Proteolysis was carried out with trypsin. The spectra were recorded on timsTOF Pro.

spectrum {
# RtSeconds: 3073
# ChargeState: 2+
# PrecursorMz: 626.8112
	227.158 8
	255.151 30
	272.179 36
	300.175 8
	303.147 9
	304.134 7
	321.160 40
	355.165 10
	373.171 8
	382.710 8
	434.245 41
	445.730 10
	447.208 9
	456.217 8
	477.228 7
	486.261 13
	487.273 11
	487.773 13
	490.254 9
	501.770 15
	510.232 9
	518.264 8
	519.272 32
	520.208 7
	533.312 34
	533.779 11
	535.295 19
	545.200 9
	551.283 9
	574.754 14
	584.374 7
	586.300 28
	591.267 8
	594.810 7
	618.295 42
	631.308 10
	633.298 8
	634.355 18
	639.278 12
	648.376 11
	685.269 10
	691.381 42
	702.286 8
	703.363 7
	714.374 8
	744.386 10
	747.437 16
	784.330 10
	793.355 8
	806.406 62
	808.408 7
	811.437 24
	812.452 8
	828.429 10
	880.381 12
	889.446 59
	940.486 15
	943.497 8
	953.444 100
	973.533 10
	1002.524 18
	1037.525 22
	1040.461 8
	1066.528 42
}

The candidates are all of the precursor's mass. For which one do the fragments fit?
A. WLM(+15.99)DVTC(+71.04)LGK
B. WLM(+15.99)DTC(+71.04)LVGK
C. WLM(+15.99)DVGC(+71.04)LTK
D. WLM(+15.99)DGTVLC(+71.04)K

Select D (WLM(+15.99)DGTVLC(+71.04)K).

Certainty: very high, 99%
Ion assignments: 953.44 = y8, 806.41 = y7, 889.45 = y8-CH4SO, 618.30 = parent-NH3(2+), 691.38 = y6, 1066.53 = y9, 434.25 = y3, 321.16 = y2, 272.18 = a2, 533.31 = y4, 634.36 = y5, 1002.52 = y9-CH4SO, 447.21 = b3, 303.15 = y2-H2O, 702.29 = b6-H2O, 300.18 = b2, 373.17 = int. DGTV, 477.23 = y8(2+), 304.13 = y2-NH3, 594.81 = parent-CH4SO(2+)